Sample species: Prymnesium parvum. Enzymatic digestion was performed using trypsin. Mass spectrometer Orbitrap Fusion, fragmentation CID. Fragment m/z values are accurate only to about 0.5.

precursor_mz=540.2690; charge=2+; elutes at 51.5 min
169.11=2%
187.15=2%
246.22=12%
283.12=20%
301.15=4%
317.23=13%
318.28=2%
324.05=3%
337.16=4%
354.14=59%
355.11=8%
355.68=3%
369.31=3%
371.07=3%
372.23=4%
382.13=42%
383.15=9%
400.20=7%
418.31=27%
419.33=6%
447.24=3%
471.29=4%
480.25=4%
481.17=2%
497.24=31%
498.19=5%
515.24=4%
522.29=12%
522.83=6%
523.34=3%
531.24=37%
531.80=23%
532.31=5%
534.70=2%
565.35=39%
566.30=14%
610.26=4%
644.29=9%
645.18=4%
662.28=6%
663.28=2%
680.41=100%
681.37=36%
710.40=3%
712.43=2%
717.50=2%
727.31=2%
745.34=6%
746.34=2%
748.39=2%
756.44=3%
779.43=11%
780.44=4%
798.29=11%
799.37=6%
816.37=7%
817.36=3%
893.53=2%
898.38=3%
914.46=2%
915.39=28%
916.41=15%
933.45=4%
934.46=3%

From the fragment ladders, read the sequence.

Precursor m/z 540.2690 at 2+ works out to 1078.523 Da neutral mass.

Reading the y ions from the C-terminus, with water plus a proton (19.018) as the start:
y2 246.22: +227.20 = a gap consistent with A + R, or K/Q + V, or L/I + N
y3 317.23: +71.01 = A
y4 418.31: +101.08 = T
y5 565.35: +147.04 = F
y6 680.41: +115.06 = D
y7 779.43: +99.02 = V
y8 893.53: +114.10 = N
Between the last y ion and the whole peptide (MH+): 186.00 = a gap consistent with W, or A + D, or E + G, or S + V

b series, reading in from the N-terminus, initial value a proton (1.007):
b ion 187.15: +186.14 = a gap consistent with W, or A + D, or E + G, or S + V
b ion 301.15: +114.00 = N
b ion 400.20: +99.05 = V
b ion 515.24: +115.04 = D
b ion 662.28: +147.04 = F

Result: [186.14]NVDFTA[227.20], incomplete where a mass is shown.

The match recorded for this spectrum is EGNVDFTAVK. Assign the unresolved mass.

186.14 Da is EG, whose residues add up to 186.064.
227.20 Da is VK, whose residues add up to 227.163.
The peptide's calculated mass is 1078.529 Da.

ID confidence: near certain, 99%
Fragment annotation: 246.22 is y2; 317.23 is y3; 418.31 is y4; 565.35 is y5; 680.41 is y6; 779.43 is y7; 893.53 is y8; 447.24 is y8(2+); 187.15 is b2; 301.15 is b3; 400.20 is b4; 515.24 is b5; 662.28 is b6; 169.11 is b2-H2O; 283.12 is b3-H2O; 382.13 is b4-H2O; 497.24 is b5-H2O; 644.29 is b6-H2O; 745.34 is b7-H2O; 816.37 is b8-H2O; 915.39 is b9-H2O; 372.23 is a4; 531.24 is prec-H2O(2+); 419.33 is y4 isotope; 566.30 is y5 isotope; 681.37 is y6 isotope; 780.44 is y7 isotope